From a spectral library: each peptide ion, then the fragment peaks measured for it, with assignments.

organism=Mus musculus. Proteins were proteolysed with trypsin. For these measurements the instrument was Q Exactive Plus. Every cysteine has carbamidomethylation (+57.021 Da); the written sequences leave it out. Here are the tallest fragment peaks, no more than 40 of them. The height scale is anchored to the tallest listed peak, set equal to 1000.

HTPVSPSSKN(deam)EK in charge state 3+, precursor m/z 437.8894
'616.305': 1000
'705.335': 502
'545.305': 500
'239.114': 462 [b2]
'129.103': 444 [y1-H2O]
'110.072': 425 [immonium H]
'159.077': 383
'308.657': 319
'232.141': 314
'519.252': 308
'429.712': 259
'126.092': 252
'131.082': 223
'448.215': 222
'171.113': 192
'693.344': 178 [y6]
'258.146': 176 [y2-H2O]
'790.393': 176 [y7]
'169.134': 172
'276.156': 164 [y2]
'504.255': 163 [b5-H2O]
'175.119': 155
'147.113': 152 [y1]
'435.236': 150 [b4]
'260.125': 149
'373.219': 132
'125.108': 127
'153.102': 125
'444.255': 121
'877.428': 120 [y8]
'195.089': 116
'130.087': 111 [y1-NH3]
'214.119': 96
'166.098': 95
'350.175': 94
'181.097': 92
'717.351': 88
'197.129': 87
'417.224': 80 [b4-H2O]
'169.097': 76
Reliability: fairly high, 95%